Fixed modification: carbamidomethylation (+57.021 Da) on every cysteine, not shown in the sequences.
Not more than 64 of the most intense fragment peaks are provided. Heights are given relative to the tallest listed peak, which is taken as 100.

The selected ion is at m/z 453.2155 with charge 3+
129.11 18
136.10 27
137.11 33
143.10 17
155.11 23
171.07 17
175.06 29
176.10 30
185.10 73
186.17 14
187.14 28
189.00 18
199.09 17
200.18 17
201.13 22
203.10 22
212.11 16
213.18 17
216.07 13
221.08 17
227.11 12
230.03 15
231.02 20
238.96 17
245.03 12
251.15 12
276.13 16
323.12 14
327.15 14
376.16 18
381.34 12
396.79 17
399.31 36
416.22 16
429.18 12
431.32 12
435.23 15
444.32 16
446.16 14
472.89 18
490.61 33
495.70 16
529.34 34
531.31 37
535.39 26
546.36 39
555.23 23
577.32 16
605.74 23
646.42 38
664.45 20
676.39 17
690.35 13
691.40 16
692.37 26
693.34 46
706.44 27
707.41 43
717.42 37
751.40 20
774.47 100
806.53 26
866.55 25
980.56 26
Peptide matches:
#1 FTENDSEK(+8)VDR(+10) (0.99)
Explained intensity: 21% | Backbone bonds with an ion: 7 of 10 | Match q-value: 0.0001 | Protein match: Beta-catenin-like protein 1 (CTNNBL1, Q8WYA6) | Taxon: Homo sapiens | Observed mass: 1356.625 Da | Order not fixed by the main ion series: F1-E3, V9-D10
Explained peaks: 185.10 y1+; 200.18 y3++; 399.31 y3+; 490.61 y8++; 535.39 y4+; 546.36 y9-H2O++; 664.45 y5+; 751.40 y6+; 866.55 y7+; 980.56 y8+

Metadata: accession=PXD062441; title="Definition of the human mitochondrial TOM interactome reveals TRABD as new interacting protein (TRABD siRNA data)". Taxon: Homo sapiens. Experimental condition: strain: HEK293 Flp-In T-REx; material: whole cell lysate; medium: SILAC DMEM high glucose with 10% dialyzed FBS; time: 72 h after siRNA transfection; silac mix: TRABD siRNA versus non-targeting siRNA. The peptides result from digestion with trypsin. Acquired on Orbitrap Ascend with HCD. Fragments were measured at unit resolution, so match them within 0.5 m/z.